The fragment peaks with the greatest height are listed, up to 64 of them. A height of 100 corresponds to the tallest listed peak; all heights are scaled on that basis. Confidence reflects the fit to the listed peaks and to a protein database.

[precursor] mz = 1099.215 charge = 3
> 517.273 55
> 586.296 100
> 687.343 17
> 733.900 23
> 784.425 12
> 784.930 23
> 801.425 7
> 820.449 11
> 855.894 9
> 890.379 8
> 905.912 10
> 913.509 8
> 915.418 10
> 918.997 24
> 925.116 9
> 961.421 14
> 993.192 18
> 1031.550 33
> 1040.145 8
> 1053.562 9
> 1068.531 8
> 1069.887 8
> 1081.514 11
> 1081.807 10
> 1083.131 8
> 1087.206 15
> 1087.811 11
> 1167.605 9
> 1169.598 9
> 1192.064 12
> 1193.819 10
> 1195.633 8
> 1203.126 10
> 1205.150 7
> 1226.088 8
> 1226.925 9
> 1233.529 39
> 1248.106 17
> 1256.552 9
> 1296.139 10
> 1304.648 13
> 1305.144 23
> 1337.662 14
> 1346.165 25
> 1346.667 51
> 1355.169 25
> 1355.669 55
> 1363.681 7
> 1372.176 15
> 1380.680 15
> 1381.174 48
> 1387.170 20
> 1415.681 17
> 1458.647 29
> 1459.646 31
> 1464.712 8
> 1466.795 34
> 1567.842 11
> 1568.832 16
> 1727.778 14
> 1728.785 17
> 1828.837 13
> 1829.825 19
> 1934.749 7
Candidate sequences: {"FGAMGGGGPSAAGGGTPQPTATPTLN(-17.03)QLLTSPSSAR": "15%", "FGAMGGGGPSAAGGGTPQPTATPTLNQ(-17.03)LLTSPSSAR": "15%", "none of these": "70%"}
The fragments leave the site open.
Measured neutral mass: 3294.623 Da
Explained peaks (first sequence):
y5	517.27
y6-H2O	586.30
y7-H2O	687.34
y15 2+	784.93
y8-NH3	801.43
y16 2+	820.45
b11	890.38
y9-H2O	913.51
b12	961.42
b16	1233.53
b18	1458.65
b18 iso1	1459.65
y15	1568.83
b21	1727.78
b21 iso1	1728.79
b22	1828.84
b22 iso1	1829.83

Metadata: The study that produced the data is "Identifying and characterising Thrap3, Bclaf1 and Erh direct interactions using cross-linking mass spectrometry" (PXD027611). The sample was taken from Mus musculus. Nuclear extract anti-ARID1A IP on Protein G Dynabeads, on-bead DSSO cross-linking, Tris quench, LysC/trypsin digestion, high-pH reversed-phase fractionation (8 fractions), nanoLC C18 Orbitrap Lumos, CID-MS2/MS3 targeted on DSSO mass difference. Sample conditions: strain: mouse embryonic stem cells; material: nuclear extract; treatment: DSSO cross-linking; extract: anti-ARID1A immunoprecipitation, high-pH reversed-phase fractionated. enzyme=trypsin. The instrument was Orbitrap Fusion Lumos, and the fragmentation method was CID.